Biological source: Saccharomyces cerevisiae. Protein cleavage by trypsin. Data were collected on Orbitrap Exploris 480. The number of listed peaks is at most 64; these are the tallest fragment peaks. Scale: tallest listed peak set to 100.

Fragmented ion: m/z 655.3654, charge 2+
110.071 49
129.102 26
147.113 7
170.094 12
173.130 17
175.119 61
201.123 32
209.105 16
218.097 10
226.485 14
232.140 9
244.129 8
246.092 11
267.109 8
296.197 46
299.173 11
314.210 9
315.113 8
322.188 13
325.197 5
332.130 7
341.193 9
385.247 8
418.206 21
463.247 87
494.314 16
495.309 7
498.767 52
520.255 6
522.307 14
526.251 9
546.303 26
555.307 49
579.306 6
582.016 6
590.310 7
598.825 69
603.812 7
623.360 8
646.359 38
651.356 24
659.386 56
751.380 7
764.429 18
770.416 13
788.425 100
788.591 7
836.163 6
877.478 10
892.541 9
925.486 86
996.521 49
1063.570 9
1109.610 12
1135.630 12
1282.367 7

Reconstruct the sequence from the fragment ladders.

The precursor at m/z 655.3654 with charge 2+ has a neutral mass of 1308.716 Da.

From a start of water plus a proton (19.018), the y ions read from the C-terminal end:
y1 175.119: +156.101 = R
y3 418.206: +243.087 = maybe D + Q, or E + N, or G + W; order not shown
y4 546.303: +128.097 = K
y5 659.386: +113.083 = L/I
y6 788.425: +129.039 = E
y7 925.486: +137.061 = H
y8 996.521: +71.035 = A
y9 1109.610: +113.089 = L/I
What is left from the last y ion to MH+: 200.11 = maybe L/I + S, or T + V; order not shown

b series (read from the N-terminus; start 1.007, a proton):
b2 201.123: +200.116 = maybe L/I + S, or T + V; order not shown
b3 314.210: +113.087 = L/I
b4 385.247: +71.037 = A
b5 522.307: +137.060 = H
b6 651.356: +129.049 = E
b7 764.429: +113.073 = L/I
b8 892.541: +128.112 = K
b10 1135.630: +243.089 = maybe D + Q, or E + N, or G + W; order not shown
From: last b ion; to: whole peptide (MH+ - H2O); difference: 156.08 = R

Sequence with mass gaps: [200.116 Da]LAHELK[243.089 Da]R. Each L may be isoleucine.

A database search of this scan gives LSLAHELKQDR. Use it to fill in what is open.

Gap 200.116 -> LS (200.116)
Gap 243.089 -> QD (243.086)
Calculated mass 1308.715 Da; observed 1308.716 Da.

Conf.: near certain
Peak assignments: 175.119 y1; 418.206 y3; 546.303 y4; 659.386 y5; 788.425 y6; 925.486 y7; 463.247 y7²⁺; 996.521 y8; 498.767 y8²⁺; 1109.610 y9; 555.307 y9²⁺; 598.825 y10²⁺; 201.123 b2; 314.210 b3; 385.247 b4; 522.307 b5; 651.356 b6; 764.429 b7; 892.541 b8; 1135.630 b10; 770.416 y6-H2O; 590.310 y10-NH3²⁺; 296.197 b3-H2O; 173.130 a2; 494.314 a5; 646.359 parent-H2O²⁺; 209.105 internal AH; 267.109 internal HE; 322.188 internal LAH; 110.071 immonium H